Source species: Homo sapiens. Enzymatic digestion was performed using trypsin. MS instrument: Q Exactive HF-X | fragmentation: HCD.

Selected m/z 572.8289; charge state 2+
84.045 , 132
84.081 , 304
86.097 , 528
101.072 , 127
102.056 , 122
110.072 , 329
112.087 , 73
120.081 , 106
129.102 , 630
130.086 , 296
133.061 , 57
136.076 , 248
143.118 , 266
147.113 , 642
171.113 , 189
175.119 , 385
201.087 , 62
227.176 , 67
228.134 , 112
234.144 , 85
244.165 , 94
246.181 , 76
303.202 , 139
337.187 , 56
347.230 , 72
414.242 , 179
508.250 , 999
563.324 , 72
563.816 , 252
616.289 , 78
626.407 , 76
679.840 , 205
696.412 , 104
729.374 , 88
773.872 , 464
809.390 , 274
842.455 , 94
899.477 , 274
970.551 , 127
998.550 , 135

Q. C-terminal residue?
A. K = lysine.

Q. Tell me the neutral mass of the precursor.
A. Multiplying (m/z − 1.00728) by 2 gives a neutral mass of 1143.643 Da.

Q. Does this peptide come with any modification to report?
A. No, none to report.

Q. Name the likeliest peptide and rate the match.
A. {"VCARGEIIGVK": 0.98}

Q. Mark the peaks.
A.
  147.113 y_1
  129.102 y_1-H2O
  86.097 imm(L/I)
  84.081 imm(K-NH3)
  130.086 y_1-NH3
  899.477 b_9
  303.202 y_3
  998.550 b_10
  84.045 imm(E-H2O)
  970.551 a_10
  102.056 imm(E)
  842.455 b_8
  729.374 b_7
  616.289 b_6
  246.181 y_2
  112.087 imm(R-NH3)

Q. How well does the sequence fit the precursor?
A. The error is -0.1 ppm relative to the theoretical m/z of 572.8290.

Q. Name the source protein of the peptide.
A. Inorganic pyrophosphatase (PPA1, Q15181), residues 129 to 139.

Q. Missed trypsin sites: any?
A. No cut occurred after R4, so the count is 1.

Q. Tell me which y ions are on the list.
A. y1, y2 and y3.